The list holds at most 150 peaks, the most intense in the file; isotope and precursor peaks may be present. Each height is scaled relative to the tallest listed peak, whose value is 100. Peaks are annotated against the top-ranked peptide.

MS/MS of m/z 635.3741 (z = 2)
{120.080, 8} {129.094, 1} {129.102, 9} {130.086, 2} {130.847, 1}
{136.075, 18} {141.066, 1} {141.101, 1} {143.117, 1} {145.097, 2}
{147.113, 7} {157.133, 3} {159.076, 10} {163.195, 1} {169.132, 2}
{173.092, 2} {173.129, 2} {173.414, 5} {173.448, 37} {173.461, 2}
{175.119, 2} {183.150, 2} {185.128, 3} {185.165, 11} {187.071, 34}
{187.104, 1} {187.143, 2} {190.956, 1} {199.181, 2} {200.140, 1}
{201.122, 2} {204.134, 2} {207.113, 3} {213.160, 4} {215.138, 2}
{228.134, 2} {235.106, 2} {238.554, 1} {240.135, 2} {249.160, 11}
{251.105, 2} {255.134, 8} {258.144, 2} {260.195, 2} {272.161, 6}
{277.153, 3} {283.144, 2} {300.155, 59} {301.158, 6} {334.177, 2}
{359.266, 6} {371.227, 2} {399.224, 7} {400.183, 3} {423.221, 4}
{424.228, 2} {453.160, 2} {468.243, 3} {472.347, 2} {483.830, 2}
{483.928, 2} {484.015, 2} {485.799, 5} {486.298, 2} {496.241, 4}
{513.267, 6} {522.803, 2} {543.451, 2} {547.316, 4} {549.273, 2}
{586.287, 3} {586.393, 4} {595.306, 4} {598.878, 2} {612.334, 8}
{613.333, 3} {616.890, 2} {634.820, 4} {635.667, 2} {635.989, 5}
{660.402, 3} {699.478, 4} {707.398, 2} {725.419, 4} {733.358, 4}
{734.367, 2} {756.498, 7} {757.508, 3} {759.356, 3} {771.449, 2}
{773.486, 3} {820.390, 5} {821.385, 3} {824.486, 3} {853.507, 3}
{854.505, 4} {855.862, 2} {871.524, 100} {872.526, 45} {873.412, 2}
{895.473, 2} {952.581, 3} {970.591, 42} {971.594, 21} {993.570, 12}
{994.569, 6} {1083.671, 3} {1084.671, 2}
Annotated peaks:
147.113  y1
260.195  y2
359.266  y3
472.347  y4
586.393  y5
699.478  y6
756.498  y7
871.524  y8
970.591  y9
485.799  y9++
1083.671  y10
187.071  b2
300.155  b3
399.224  b4
129.102  y1-H2O
130.086  y1-NH3
854.505  y8-NH3
496.241  b5-H2O
159.076  a2
272.161  a3
371.227  a4
157.133  int(AL-CO)
185.128  int(AL)
185.165  int(LV-CO)
200.140  int(IN-CO)
213.160  int(LV)
228.134  int(IN)
400.183  int(N[Deamidated]GIN)
301.158  b3 isotope
486.298  y9++ isotope
757.508  y7 isotope
872.526  y8 isotope
971.594  y9 isotope
1084.671  y10 isotope
Ranking:
1) DALVN[Deamidated]GINIVLK (99%)
Elemental formula: C57H100N14O18
Monoisotopic mass: 1268.7340 Da
Source protein: Beta sliding clamp (dnaN, C0CT01)
Order not fixed by the main ion series: D1-A2

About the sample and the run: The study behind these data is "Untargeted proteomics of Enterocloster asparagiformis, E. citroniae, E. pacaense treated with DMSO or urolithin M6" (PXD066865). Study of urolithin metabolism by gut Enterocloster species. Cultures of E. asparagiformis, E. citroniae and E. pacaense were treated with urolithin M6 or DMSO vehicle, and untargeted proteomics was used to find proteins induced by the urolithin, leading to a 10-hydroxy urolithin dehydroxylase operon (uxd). The sample: material: cell lysate; treatment: vehicle (DMSO); time: 4 h. The peptides result from digestion with trypsin. Spectra were acquired on Orbitrap Fusion.